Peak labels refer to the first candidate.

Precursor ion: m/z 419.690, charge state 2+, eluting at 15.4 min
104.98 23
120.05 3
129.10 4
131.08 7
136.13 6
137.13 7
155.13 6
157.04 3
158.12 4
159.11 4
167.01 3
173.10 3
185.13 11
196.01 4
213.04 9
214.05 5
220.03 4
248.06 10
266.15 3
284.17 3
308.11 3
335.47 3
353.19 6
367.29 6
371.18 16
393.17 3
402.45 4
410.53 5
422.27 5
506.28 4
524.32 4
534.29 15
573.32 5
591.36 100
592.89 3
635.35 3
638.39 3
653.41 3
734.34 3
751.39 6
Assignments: y1 (185.13), y2 (284.17), y3 (371.18), y4 (534.29), y5 (591.36), y6 (751.39), b2 (248.06), y2-H2O (266.15), y3-H2O (353.19), y5-H2O (573.32), y6-NH3 (734.34), a2 (220.03), imm. Y (136.13)
Call: SC[Carbamidomethyl]GYSVR[Label:13C(6)15N(4)], very strong, 99%
Mods: carbamidomethylation on C2 and a heavy SILAC label on R7
Chemical formula: C27[13C]6H53N7[15N]4O12S
Calculated mass: 837.3679 Da
Cleavages seen: 6 of 6
Organism: Homo sapiens
Order taken from the database: none

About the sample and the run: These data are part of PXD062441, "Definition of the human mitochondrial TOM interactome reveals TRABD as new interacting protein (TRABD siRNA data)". Organism: Homo sapiens. The sample: strain: HEK293 Flp-In T-REx; material: whole cell lysate; medium: SILAC DMEM high glucose with 10% dialyzed FBS; time: 72 h after siRNA transfection; silac mix: TRABD siRNA versus non-targeting siRNA. Digested with trypsin. Recorded with HCD fragmentation (instrument: Orbitrap Ascend). Fragment m/z values are accurate only to about 0.5.